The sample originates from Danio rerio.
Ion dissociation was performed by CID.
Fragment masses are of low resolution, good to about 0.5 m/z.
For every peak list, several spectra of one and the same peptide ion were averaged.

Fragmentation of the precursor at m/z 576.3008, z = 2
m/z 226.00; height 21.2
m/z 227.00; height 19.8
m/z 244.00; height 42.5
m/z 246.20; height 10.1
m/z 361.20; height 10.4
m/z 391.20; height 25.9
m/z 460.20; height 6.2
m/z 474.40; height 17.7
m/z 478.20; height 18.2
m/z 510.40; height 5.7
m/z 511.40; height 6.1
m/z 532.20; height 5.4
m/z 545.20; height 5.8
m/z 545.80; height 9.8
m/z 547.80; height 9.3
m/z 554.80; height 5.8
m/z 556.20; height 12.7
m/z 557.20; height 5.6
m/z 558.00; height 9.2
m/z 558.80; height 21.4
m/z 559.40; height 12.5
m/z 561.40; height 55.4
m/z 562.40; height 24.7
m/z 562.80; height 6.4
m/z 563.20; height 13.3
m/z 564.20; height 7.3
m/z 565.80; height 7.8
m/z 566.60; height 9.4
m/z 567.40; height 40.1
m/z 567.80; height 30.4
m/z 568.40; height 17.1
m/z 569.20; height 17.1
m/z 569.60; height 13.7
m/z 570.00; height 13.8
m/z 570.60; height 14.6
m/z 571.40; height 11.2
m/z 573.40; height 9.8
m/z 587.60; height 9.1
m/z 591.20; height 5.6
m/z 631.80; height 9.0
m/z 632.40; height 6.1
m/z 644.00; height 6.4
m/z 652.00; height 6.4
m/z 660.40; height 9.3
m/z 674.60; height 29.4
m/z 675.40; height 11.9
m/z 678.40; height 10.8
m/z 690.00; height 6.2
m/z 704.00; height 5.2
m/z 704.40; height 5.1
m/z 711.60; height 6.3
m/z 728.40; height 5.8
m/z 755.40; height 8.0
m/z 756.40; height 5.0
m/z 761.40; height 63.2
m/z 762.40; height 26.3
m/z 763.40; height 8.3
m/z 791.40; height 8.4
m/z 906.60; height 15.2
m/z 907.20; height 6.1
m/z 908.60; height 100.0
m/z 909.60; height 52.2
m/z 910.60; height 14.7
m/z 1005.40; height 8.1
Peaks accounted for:
246.20,y2 +VK
361.20,y3 +D
474.40,y4 +L
561.40,y5 +S
674.60,y6 +L
761.40,y7 +S
908.60,y8 +F
244.00,b2 +DQ
391.20,b3 +F
478.20,b4 +S
591.20,b5 +L
678.40,b6 +S
791.40,b7 +L
906.60,b8 +D
1005.40,b9 +V
460.20,b4-H2O
573.40,b5-H2O
660.40,b6-H2O
567.40,parent-H2O 2+
562.40,y5 isotope
675.40,y6 isotope
762.40,y7 isotope
909.60,y8 isotope
Peptide: DQFSLSLDVK
Posterior probability: 0.99
Mods: none
Elemental formula: C51H82N12O18
Monoisotopic mass: 1150.5870 Da
Share of listed intensity explained: 59%
Bonds covered: 8 of 9